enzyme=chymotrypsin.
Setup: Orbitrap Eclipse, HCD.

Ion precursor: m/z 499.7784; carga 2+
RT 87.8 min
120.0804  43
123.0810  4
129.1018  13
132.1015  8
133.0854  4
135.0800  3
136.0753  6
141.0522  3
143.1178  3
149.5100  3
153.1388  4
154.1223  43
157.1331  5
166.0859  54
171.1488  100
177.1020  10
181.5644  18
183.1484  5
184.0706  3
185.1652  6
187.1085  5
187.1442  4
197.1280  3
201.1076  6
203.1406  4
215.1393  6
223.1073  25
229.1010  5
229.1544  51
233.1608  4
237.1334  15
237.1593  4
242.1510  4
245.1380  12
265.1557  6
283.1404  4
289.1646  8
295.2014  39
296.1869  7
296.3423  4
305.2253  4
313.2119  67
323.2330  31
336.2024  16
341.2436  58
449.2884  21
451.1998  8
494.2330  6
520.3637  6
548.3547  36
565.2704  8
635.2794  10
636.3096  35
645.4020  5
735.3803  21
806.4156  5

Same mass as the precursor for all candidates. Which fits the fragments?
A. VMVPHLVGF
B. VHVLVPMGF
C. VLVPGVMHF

Candidate B. Matched b and y ions: 2 for A, 8 for B and 1 for C.

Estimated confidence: 0.99
Fragment assignments: y1 166.0859 | immonium F 120.0804 | b5 548.3547 | y2 223.1073 | b4 449.2884 | b3 336.2024 | b2 237.1334 | y4 451.1998 | b6 645.4020